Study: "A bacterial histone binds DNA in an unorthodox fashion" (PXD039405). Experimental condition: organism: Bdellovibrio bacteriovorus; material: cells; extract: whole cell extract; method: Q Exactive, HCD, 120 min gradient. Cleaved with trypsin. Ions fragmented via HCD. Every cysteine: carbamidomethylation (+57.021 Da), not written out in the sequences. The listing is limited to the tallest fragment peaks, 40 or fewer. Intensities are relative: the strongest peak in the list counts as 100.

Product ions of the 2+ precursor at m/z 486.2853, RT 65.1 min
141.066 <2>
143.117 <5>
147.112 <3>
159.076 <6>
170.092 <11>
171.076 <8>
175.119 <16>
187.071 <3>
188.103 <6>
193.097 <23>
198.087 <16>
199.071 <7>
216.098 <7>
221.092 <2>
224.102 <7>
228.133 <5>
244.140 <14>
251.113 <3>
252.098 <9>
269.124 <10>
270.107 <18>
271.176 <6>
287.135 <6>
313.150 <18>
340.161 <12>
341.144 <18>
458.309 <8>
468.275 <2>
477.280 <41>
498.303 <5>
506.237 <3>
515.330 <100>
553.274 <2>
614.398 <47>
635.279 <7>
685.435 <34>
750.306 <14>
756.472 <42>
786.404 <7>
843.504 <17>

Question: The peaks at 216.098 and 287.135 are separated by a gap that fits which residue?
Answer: The observed gap, 71.037, agrees with the residue mass of alanine (A), 71.037.

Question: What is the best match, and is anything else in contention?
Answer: QSAAVGGLIR (confident)

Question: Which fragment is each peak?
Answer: y5 = 515.330 | y6 = 614.398 | y8 = 756.472 | prec-H2O^2 = 477.280 | y7 = 685.435 | b4-NH3 = 341.144 | b3-NH3 = 270.107 | y9 = 843.504 | y1 = 175.119 | b2-H2O = 198.087 | b4-H2O = 340.161 | b3-H2O = 269.124 | y4 = 458.309 | b2 = 216.098 | b2-NH3 = 199.071 | internal-SA = 159.076 | y2-NH3 = 271.176 | a2 = 188.103 | b3 = 287.135 | internal-AVG = 228.133 | y5-NH3 = 498.303 | b7-H2O = 553.274 | internal-SA-H2O = 141.066

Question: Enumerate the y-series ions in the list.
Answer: y1, y4, y5, y6, y7, y8 and y9.

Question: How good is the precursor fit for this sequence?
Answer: Against the calculated m/z of 486.2853, the error is +0.1 ppm.